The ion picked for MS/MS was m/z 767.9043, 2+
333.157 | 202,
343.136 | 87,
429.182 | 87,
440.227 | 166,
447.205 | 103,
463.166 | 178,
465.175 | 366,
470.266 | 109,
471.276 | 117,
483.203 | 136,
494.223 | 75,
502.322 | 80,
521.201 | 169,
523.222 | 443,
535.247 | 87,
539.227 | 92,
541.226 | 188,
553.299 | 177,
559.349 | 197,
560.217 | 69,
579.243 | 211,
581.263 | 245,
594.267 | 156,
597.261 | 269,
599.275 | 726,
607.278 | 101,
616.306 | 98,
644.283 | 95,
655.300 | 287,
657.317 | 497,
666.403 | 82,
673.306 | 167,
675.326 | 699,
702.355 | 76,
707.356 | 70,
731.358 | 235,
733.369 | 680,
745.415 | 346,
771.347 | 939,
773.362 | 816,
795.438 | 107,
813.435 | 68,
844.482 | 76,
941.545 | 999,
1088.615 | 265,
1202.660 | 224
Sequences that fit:
  NAFNFPVWGLLEK	0.99
Formula: C75H107N17O18
Calculated mass: 1533.7980 Da
Bonds covered: 7 of 12
Precursor neutral mass: 1533.794 Da
Termini: one end was not made by the enzyme
Order taken from the database: N1-F3, L10-K13
Fragment matches: 502.322 = y4, 559.349 = y5, 745.415 = y6, 844.482 = y7, 941.545 = y8, 471.276 = y8^2+, 1088.615 = y9, 1202.660 = y10, 333.157 = b3, 447.205 = b4, 594.267 = b5, 429.182 = b4-18, 673.306 = b6-18, 773.362 = b7-17, 440.227 = internal-PVWG

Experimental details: The eleven runs carry a common code (Tth41MS) followed by a letter (B, C or D), which may denote samples or conditions. Digested with trypsin.